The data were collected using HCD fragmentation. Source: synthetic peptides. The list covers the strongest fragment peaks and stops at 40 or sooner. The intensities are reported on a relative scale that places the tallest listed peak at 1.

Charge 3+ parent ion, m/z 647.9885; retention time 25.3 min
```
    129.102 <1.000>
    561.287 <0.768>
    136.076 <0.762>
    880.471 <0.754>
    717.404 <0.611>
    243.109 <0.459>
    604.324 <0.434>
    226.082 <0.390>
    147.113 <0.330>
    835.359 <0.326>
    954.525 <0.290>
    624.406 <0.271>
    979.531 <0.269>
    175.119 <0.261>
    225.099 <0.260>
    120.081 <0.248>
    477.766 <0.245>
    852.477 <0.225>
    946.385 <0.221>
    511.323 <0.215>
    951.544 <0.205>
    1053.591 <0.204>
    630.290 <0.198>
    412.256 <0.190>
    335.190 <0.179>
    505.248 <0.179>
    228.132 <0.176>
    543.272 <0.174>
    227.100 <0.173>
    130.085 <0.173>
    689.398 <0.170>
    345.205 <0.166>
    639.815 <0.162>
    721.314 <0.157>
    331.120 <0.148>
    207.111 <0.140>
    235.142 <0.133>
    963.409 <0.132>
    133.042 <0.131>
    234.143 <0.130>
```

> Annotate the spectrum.
y1 +K 147.113
y2 +S 234.143
y3 +T 335.190
y5 +PE 561.287
y6 +C[Carbamidomethyl] 721.314
y7 +N 835.359
y8 +Q 963.409
b4 505.248
b5 +V 604.324
b6 +I 717.404
b7 +Y 880.471
b8 +V 979.531
y1-H2O 129.102
y1-NH3 130.085
y5-H2O 543.272
y8-NH3 946.385
a2 207.111
a8 951.544
int PE 227.100
int VQ 228.132
int QN 243.109
imm(C(cam)) 133.042
imm(Y) 136.076

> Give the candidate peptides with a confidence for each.
#1 AYNRVIYVQNC[Carbamidomethyl]PETSK 99%

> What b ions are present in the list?
b4, b5, b6, b7 and b8.

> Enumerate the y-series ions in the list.
y1, y2, y3, y5, y6, y7 and y8.

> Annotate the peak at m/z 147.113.
The signal at m/z 147.113 is annotated y1: the last residue (K), charge 1+.